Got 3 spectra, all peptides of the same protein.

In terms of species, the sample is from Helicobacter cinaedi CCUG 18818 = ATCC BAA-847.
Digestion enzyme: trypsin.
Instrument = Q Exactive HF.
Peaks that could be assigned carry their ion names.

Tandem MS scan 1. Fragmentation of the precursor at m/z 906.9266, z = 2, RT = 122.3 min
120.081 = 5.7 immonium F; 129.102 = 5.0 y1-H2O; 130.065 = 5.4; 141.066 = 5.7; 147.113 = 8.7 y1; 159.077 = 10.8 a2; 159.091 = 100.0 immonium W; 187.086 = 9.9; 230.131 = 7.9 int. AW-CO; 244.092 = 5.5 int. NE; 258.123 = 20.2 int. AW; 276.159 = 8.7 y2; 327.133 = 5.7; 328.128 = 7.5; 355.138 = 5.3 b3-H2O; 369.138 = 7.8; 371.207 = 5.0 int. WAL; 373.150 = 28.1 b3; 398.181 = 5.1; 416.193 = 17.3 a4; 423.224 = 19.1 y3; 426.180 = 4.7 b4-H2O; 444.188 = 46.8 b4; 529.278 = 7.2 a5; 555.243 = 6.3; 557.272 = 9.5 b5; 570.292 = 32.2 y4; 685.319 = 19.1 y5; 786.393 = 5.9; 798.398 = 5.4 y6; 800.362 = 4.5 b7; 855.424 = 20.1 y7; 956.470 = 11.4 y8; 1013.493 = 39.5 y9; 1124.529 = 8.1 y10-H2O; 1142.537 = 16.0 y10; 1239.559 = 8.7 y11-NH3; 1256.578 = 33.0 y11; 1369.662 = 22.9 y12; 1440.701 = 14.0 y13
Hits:
  N(deam)AWALNEGTGLDFFEK: 98%

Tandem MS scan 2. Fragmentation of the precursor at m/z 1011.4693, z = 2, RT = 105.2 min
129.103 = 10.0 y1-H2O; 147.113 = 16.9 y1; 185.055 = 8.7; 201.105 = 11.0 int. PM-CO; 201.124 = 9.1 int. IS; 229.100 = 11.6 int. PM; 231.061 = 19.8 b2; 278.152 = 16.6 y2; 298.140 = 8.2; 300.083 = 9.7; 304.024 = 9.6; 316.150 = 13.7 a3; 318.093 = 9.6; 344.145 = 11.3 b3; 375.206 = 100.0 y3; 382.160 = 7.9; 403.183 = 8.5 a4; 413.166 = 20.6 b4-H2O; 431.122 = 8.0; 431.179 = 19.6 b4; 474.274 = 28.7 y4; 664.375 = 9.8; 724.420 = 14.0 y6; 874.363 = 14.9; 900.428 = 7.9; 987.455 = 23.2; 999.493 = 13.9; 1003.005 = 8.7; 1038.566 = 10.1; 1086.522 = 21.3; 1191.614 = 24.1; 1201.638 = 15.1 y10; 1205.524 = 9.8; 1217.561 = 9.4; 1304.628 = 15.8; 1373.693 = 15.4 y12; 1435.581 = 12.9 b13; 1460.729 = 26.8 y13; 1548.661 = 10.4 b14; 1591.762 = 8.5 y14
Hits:
  N(deam)DISMSGDYSNLHIVPMK: 98%

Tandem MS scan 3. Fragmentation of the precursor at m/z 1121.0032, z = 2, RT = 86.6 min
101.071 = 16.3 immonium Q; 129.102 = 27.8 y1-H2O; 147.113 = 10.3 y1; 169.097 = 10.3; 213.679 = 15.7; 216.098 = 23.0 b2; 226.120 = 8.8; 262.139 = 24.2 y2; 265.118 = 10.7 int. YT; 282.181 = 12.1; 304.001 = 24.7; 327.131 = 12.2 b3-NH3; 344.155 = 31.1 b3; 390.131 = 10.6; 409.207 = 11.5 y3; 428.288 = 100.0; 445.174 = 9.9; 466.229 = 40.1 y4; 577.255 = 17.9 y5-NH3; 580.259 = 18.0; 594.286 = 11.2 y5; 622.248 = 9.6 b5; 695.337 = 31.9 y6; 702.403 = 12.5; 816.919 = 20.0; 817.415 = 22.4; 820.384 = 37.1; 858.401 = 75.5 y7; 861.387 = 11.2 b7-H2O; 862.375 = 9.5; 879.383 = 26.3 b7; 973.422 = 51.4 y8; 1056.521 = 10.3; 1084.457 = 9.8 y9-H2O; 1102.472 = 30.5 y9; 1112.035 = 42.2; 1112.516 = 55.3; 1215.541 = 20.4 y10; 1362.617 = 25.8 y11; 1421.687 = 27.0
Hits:
  TNQYDKEFIEN(deam)YTQGFDK: 99%

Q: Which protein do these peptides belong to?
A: Biotin sulfoxide reductase (bisC, A0AAI8MPH3).

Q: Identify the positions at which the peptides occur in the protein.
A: NAWALNEGTGLDFFEK (240-255), TNQYDKEFIENYTQGFDK (303-320), NDISMSGDYSNLHIVPMK (528-545).

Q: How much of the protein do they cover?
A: Coverage 6% (52/828 residues).